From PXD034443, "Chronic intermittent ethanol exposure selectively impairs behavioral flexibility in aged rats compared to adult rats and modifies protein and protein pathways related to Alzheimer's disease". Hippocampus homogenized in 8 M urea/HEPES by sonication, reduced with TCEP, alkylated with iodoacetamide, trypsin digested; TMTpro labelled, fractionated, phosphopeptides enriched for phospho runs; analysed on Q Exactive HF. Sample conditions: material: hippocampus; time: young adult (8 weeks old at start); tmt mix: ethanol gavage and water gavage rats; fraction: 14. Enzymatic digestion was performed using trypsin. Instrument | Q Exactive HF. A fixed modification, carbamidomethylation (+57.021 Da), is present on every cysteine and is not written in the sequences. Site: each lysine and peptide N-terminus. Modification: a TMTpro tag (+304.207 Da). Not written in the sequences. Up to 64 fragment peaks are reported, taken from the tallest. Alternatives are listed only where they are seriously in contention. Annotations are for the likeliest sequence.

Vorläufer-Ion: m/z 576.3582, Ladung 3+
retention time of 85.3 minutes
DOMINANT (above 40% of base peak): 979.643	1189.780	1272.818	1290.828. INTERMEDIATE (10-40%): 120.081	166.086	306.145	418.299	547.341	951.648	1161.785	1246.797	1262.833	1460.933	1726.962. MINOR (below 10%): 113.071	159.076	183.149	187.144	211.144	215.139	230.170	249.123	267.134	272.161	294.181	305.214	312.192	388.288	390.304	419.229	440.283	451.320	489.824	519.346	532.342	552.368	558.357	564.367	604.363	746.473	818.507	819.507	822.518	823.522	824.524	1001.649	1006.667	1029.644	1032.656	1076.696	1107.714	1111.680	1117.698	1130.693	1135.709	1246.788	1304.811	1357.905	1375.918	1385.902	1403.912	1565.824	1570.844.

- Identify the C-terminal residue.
  Phenylalanine, symbol F.

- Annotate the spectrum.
  166.09: y1+ +F
267.13: y2+ +T
418.30: b1+ +L
547.34: b2+ +E
979.64: b3+ +K
1076.70: b4+ +P
1189.78: b5+ +L
1290.83: b6+ +T
1403.91: b7+ +I
1460.93: b8+ +G
249.12: y2-H2O+
306.15: y3-H2O+
419.23: y4-H2O+
1272.82: b6-H2O+
1385.90: b7-H2O+
390.30: a1+
519.35: a2+
951.65: a3+
1161.79: a5+
1262.83: a6+
1375.92: a7+
159.08: int GT
183.15: int PL-CO
187.14: int LT-CO
211.14: int PL
215.14: int LT
272.16: int TIG
294.18: int PLT-H2O
312.19: int PLT
120.08: imm. F
305.21: cleaved tag

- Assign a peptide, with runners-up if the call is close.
  LEKPLTIGTF
Match probability: 0.99
Also possible: none found